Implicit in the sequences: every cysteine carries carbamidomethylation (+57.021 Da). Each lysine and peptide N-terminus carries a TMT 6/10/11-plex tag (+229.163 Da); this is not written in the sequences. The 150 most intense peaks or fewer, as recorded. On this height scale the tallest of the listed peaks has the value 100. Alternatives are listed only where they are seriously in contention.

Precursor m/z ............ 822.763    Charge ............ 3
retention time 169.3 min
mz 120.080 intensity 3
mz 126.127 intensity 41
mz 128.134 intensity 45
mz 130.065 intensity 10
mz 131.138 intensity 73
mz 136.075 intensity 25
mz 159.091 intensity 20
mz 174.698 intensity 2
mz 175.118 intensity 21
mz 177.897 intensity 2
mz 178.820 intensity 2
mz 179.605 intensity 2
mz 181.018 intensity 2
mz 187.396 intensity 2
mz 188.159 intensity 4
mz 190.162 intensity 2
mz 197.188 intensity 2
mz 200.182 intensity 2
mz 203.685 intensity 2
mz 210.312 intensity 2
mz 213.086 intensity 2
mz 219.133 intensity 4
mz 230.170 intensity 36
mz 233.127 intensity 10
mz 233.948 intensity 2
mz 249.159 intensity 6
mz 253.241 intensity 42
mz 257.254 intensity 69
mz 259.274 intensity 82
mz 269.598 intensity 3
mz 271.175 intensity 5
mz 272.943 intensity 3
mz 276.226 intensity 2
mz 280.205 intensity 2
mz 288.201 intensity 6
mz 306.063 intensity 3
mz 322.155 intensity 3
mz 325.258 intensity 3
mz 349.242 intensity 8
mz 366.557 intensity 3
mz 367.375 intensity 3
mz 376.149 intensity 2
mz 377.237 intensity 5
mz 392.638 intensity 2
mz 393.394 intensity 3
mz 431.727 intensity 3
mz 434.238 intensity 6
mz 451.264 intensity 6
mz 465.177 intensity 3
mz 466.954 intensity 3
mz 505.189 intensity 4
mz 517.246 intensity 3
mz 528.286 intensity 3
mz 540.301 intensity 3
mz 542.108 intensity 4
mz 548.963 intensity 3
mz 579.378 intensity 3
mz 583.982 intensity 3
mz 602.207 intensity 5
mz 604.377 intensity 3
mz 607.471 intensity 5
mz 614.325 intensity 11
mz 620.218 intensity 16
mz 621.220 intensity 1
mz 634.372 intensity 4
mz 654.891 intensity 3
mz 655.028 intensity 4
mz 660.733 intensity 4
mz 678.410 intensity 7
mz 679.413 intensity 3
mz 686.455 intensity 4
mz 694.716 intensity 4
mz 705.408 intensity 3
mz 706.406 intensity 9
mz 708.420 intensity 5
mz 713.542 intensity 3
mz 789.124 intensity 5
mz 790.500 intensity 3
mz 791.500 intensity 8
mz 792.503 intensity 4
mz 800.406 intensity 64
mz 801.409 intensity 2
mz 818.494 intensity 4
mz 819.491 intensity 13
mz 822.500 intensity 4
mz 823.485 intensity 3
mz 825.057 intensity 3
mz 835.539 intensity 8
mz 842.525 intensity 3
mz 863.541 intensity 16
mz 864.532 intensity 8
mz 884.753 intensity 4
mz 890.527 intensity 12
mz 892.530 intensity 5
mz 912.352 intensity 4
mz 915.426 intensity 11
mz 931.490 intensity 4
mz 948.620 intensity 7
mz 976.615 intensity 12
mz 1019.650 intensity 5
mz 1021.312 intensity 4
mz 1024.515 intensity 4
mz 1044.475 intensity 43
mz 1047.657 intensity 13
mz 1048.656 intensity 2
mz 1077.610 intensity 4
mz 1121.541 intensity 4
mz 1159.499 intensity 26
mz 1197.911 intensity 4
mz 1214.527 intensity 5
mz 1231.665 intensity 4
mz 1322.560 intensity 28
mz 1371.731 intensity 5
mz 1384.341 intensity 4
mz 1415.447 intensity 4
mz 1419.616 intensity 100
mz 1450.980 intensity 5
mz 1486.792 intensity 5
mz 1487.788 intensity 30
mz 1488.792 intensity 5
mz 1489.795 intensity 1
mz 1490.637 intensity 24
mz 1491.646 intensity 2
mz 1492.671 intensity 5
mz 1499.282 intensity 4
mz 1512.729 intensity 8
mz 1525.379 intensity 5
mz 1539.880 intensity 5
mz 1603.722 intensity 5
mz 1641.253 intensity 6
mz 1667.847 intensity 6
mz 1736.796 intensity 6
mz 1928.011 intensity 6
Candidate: FKELAPYDEDWYYIR
Reliability: 0.99
Calculated monoisotopic mass: 2465.2673 Da | Matched intensity: 53% | Neutral mass: 2465.267 Da
Identified fragments:
| m/z | ion |
|---|---|
| 120.080 | imm. F |
| 126.127 | tag reporter |
| 128.134 | tag reporter |
| 131.138 | tag reporter |
| 136.075 | imm. Y |
| 159.091 | imm. W |
| 175.118 | y1 |
| 230.170 | cleaved tag |
| 271.175 | y2-17 |
| 288.201 | y2 |
| 349.242 | a1 |
| 376.149 | internal PYD |
| 377.237 | b1 |
| 434.238 | y3-17 |
| 451.264 | y3 |
| 465.177 | internal DWY |
| 505.189 | internal PYDE |
| 614.325 | y4 |
| 620.218 | internal PYDED |
| 621.220 | internal PYDED iso1 |
| 800.406 | y5 |
| 801.409 | y5 iso1 |
| 835.539 | a3 |
| 863.541 | b3 |
| 915.426 | y6 |
| 948.620 | a4 |
| 976.615 | b4 |
| 1044.475 | y7 |
| 1047.657 | b5 |
| 1048.656 | b5 iso1 |
| 1159.499 | y8 |
| 1322.560 | y9 |
| 1419.616 | y10 |
| 1490.637 | y11 |
| 1491.646 | y11 iso1 |
| 1603.722 | y12 |

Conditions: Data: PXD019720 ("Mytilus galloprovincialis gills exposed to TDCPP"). Taxonomy: Mytilus galloprovincialis. Digestion: trypsin. What were the spectra measured on? LTQ Orbitrap Elite.